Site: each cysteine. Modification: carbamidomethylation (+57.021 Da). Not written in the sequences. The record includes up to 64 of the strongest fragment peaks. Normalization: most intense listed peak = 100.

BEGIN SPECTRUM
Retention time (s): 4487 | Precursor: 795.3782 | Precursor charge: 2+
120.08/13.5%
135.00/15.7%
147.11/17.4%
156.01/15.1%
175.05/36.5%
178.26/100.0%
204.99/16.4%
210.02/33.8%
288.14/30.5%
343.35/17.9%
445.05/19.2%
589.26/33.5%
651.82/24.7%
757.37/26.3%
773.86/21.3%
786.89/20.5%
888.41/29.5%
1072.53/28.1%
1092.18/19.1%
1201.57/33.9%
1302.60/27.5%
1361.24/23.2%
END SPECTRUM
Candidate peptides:
#1 [Carbamyl]-MLTEAIMHDCVVK, 85%
#2 other, 15%
PTMs: carbamylation on the N-terminus
Molecular formula: C66H112N18O21S3
Calculated mass: 1588.7412 Da
Precursor error: +0.4 ppm
Matched intensity: 48%
Cleavages seen: 8 of 12
Order taken from the database: H8-V12
What each peak is:
147.11 y1
757.37 y6
888.41 y7
1072.53 y9
1201.57 y10
1302.60 y11
651.82 y11^2
175.05 b1
288.14 b2
589.26 b5

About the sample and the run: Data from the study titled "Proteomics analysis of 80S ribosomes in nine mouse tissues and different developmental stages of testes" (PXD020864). Sample species: Mus musculus. Recorded for this sample: material: liver; time: adult; extract: 80S ribosome (monosome) proteins. Proteins were subjected to digestion with trypsin. Acquisition details: instrument Orbitrap Fusion Lumos, fragmentation HCD.